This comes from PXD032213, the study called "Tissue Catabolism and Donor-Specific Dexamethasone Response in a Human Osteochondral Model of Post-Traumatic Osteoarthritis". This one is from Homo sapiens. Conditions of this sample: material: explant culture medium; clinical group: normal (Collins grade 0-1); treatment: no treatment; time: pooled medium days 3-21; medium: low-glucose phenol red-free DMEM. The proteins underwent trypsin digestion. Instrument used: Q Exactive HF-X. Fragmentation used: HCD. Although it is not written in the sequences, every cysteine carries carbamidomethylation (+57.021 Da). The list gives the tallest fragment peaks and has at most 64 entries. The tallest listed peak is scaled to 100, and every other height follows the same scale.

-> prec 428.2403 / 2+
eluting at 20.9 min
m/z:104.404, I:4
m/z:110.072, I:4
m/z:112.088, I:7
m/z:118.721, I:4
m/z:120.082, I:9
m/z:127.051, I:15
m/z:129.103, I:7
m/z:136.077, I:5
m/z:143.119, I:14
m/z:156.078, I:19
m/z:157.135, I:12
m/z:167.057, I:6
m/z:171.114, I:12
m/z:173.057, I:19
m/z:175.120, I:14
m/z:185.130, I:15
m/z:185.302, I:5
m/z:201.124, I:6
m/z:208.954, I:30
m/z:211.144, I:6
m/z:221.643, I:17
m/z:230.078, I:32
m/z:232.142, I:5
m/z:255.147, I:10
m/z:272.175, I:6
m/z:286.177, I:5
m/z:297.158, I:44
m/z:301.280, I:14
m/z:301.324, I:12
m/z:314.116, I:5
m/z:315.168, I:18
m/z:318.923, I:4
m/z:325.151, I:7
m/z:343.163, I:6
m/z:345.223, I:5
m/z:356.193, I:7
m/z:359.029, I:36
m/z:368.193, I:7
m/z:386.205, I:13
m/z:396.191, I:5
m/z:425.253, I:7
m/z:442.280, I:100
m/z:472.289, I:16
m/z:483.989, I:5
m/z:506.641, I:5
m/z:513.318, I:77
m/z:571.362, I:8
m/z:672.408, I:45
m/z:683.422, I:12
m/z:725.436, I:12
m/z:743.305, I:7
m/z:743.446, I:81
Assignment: GDGLAPLGR
Confidence: 99%
Formula: C36H62N12O12 | Calculated monoisotopic mass: 854.4610 Da | Precursor mass error: +5.9 ppm | Share of listed intensity explained: 39% | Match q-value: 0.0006 | Source protein: Cathepsin Z (CTSZ, Q9UBR2) | Residues: 39-47 | Taxon: Homo sapiens | Observed mass: 854.466 Da | Order not shown by the fragments: G1-D2
Fragment ions:
| m/z | ion |
|---|---|
| 175.120 | y1 |
| 232.142 | y2 |
| 345.223 | y3 |
| 442.280 | y4 |
| 221.643 | y4++ |
| 513.318 | y5 |
| 683.422 | y7 |
| 173.057 | b2 |
| 230.078 | b3 |
| 343.163 | b4 |
| 425.253 | y4-NH3 |
| 325.151 | b4-H2O |
| 396.191 | b5-H2O |
| 315.168 | a4 |
| 112.088 | immonium R-NH3 |